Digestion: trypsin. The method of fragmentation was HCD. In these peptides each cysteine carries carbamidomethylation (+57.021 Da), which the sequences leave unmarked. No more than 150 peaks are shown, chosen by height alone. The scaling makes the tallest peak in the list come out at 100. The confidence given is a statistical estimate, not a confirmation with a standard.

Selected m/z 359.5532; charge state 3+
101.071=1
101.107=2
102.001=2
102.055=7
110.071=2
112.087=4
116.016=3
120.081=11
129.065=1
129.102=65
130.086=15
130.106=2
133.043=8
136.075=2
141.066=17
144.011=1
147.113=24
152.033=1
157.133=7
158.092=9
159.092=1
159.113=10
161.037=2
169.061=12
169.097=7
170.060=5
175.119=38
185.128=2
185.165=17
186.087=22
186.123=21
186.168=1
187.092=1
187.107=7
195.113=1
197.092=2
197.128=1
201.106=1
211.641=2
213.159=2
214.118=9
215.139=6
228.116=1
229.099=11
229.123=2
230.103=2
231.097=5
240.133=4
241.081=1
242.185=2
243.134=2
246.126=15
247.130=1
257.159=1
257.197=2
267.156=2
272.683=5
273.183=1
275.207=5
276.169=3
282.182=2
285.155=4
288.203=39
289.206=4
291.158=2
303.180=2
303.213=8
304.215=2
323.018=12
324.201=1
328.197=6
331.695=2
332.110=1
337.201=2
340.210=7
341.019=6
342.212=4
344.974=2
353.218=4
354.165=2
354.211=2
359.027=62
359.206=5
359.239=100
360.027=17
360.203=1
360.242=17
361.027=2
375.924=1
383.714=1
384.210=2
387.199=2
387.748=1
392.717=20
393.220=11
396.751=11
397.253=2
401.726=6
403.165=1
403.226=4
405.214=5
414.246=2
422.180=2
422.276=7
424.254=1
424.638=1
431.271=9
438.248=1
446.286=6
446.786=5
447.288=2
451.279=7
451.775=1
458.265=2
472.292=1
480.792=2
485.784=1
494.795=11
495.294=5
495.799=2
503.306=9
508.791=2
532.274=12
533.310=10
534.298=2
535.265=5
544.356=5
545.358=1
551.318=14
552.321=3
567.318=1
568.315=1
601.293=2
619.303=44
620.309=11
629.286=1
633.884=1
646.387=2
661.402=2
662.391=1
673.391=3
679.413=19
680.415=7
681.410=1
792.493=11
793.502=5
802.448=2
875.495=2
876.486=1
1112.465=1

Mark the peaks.
* 147.11 = y1
* 275.21 = y2
* 422.28 = y3
* 211.64 = y3++
* 551.32 = y4
* 679.41 = y5
* 340.21 = y5++
* 792.49 = y6
* 396.75 = y6++
* 446.29 = y7++
* 503.31 = y8++
* 186.09 = b2
* 285.16 = b3
* 802.45 = b7
* 401.73 = b7++
* 129.10 = y1-H2O
* 130.09 = y1-NH3
* 257.20 = y2-H2O
* 533.31 = y4-H2O
* 267.16 = y4-H2O++
* 661.40 = y5-H2O
* 662.39 = y5-NH3
* 331.70 = y5-NH3++
* 387.75 = y6-H2O++
* 494.80 = y8-NH3++
* 169.06 = b2-NH3
* 392.72 = b7-H2O++
* 158.09 = a2
* 257.16 = a3
* 387.20 = internal KEF-H2O
* 405.21 = internal KEF
* 101.11 = imm K
* 102.06 = imm E
* 120.08 = imm F
* 130.11 = y1-H2O isotope
* 187.09 = b2 isotope
* 393.22 = b7-H2O++ isotope
* 397.25 = y6++ isotope
* 446.79 = y7++ isotope
* 447.29 = y7++ 2nd isotope
* 495.29 = y8-NH3++ isotope
* 495.80 = y8-NH3++ 2nd isotope
* 552.32 = y4 isotope
* 680.42 = y5 isotope
* 793.50 = y6 isotope

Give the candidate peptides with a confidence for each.
ANVIKEFKK
Conf.: near certain, 99%